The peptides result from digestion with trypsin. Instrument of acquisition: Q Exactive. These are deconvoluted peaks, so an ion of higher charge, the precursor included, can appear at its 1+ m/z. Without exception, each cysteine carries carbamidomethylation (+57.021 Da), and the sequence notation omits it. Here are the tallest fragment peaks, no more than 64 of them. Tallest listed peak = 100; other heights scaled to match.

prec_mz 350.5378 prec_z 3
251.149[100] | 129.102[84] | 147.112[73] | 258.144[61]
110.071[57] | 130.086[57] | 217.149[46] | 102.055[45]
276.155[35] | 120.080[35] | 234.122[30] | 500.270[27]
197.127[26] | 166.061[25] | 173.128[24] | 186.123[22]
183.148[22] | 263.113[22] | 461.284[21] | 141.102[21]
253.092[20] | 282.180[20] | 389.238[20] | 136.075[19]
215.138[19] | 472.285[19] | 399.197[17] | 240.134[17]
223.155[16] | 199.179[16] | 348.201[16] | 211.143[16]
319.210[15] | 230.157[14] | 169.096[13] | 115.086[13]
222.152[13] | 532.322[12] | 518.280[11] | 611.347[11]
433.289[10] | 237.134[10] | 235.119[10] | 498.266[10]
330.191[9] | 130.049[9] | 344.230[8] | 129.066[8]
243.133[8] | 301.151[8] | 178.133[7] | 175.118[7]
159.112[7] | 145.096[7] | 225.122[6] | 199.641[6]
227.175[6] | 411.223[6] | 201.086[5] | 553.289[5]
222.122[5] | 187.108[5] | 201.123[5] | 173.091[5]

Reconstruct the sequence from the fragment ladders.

Charge 3+ and m/z 350.5378 put the neutral mass of the precursor at 1048.592 Da.

y series, C-terminal end first, starting from the mass of water plus a proton (19.018):
y1 147.112: +128.094 = K
y2 276.155: +129.043 = E
y3 389.238: +113.083 = L/I
y4 518.280: +129.042 = E
Subtract the last y ion from the whole peptide (MH+): 531.32 = a stretch that the mass alone does not identify

b series (read from the N-terminus; start 1.007, a proton):
b2 251.149: +250.142 = a mass that would fit H + L/I
b3 348.201: +97.052 = P
b4 461.284: +113.083 = L/I
b5 532.322: +71.038 = A

What the steps support is [250.142]PLAELEK; they leave the rest open. Leu and Ile weigh the same, so both are written L.

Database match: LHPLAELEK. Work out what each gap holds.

250.142: LH, 250.143 by calculation
Its calculated mass is 1048.592 Da, and the precursor gives 1048.592.

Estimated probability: 0.99
Fragment annotation: {"251.149": "b2", "129.102": "y1-H2O", "147.112": "y1", "258.144": "y2-H2O", "110.071": "imm H", "130.086": "y1-NH3", "102.055": "imm E", "276.155": "y2", "500.270": "y4-H2O", "461.284": "b4", "282.180": "int(PLA)", "389.238": "y3", "223.155": "a2", "348.201": "b3", "532.322": "b5", "518.280": "y4", "433.289": "a4", "330.191": "b3-H2O", "411.223": "int(PLAE)"}